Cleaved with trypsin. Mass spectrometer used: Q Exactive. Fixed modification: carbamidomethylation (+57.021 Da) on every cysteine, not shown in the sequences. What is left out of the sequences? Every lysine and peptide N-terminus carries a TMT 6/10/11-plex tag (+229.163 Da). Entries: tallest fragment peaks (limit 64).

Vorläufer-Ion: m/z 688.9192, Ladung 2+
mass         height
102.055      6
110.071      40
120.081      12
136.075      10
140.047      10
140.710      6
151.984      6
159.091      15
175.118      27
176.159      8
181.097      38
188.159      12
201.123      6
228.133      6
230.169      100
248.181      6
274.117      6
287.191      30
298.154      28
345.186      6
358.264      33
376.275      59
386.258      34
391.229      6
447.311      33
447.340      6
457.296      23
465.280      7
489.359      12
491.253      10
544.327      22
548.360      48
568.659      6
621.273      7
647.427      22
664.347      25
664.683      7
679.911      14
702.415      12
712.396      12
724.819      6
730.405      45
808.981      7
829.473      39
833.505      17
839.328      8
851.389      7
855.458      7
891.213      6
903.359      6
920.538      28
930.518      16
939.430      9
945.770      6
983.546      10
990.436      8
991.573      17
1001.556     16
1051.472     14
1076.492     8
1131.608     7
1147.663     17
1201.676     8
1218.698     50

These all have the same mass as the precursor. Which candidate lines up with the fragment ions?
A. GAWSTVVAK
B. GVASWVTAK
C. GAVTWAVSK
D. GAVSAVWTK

Result: B, GVASWVTAK. b and y ion matches: 5 for A, 15 for B, 5 for C and 7 for D.

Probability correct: 99%
Fragment matches: Imm-W = 159.091, int. VT = 201.123, cleaved tag = 230.169, int. SW = 274.117, b1 = 287.191, a2 = 358.264, y1 = 376.275, b2 = 386.258, y2 = 447.311, b3 = 457.296, b4 = 544.327, y3 = 548.360, y4 = 647.427, precursor-H2O++ = 679.911, a5 = 702.415, b5-H2O = 712.396, b5 = 730.405, b6 = 829.473, y5 = 833.505, y6 = 920.538, b7 = 930.518, b8-H2O = 983.546, y7 = 991.573, b8 = 1001.556